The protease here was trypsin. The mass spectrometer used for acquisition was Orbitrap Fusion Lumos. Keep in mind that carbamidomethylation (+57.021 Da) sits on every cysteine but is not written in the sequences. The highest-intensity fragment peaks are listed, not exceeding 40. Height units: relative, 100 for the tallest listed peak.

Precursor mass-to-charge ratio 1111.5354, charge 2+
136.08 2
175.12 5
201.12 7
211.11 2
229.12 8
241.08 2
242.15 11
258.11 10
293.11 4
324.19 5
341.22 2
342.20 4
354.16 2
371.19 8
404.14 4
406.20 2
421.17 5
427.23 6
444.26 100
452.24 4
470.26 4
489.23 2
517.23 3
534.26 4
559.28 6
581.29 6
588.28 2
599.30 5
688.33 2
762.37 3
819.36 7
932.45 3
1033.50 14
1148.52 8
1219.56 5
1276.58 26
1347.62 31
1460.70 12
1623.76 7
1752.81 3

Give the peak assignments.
{"175.12": "y1", "444.26": "y4", "559.28": "y5", "688.33": "y6", "819.36": "y7", "932.45": "y8", "1033.50": "y9", "1148.52": "y10", "1219.56": "y11", "1276.58": "y12", "1347.62": "y13", "1460.70": "y14", "1623.76": "y15", "1752.81": "y16", "229.12": "b2", "342.20": "b3", "470.26": "b4", "599.30": "b5", "762.37": "b6", "427.23": "y4-NH3", "211.11": "b2-H2O", "324.19": "b3-H2O", "452.24": "b4-H2O", "581.29": "b5-H2O", "201.12": "a2", "242.15": "internal-LQ", "258.11": "internal-QE", "293.11": "internal-EY", "341.22": "internal-VLQ", "371.19": "internal-LQE", "406.20": "internal-EYI", "421.17": "internal-QEY", "534.26": "internal-LQEY", "136.08": "immonium Y"}

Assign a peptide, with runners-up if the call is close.
EVLQEYIAGADTIMEDPATR
Reliability: high